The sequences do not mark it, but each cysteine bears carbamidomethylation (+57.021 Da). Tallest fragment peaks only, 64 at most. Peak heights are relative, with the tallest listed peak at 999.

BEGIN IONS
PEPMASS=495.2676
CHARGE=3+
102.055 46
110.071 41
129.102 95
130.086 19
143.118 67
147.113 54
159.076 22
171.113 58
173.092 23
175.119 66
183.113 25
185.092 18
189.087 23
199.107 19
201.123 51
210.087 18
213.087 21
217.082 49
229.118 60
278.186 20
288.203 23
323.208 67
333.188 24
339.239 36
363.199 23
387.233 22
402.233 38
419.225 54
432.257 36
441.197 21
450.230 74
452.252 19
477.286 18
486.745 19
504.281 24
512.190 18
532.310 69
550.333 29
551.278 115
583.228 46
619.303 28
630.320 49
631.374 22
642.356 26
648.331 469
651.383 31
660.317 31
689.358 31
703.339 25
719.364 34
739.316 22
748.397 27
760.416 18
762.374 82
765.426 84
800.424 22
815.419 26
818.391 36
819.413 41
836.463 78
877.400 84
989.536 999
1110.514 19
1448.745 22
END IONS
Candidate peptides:
#1 KPLPNTNAPTSSTR: near certain, 99%
Mods: none; Formula: C62H106N20O22; Theoretical neutral mass: 1482.7791 Da; Error: +1.3 ppm; Matched intensity: 29%; Bonds covered: 9 of 13; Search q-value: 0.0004; Stretches of unproven order: K1-L3, P4-N5, S12-T13
Fragment assignments: 175.12 [y1], 339.24 [b3], 363.20 [y3], 450.23 [y4], 550.33 [b5], 551.28 [y5], 630.32 [y6-H2O], 648.33 [y6], 651.38 [b6], 719.36 [y7], 748.40 [b7-NH3], 765.43 [b7], 836.46 [b8]

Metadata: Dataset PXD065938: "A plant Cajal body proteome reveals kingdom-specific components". Material from Nicotiana benthamiana was analysed. Sample details: material: leaf nuclear fractions and isolated Cajal bodies; extract: fluorescence-activated sorted nuclei and particles, crosslink reversed; method: label-free, Orbitrap Exploris 480, top20 HCD; pooled peak list. Protease: trypsin. The peak lists were processed by MaxQuant, which moves fragments of known charge to their 1+ m/z.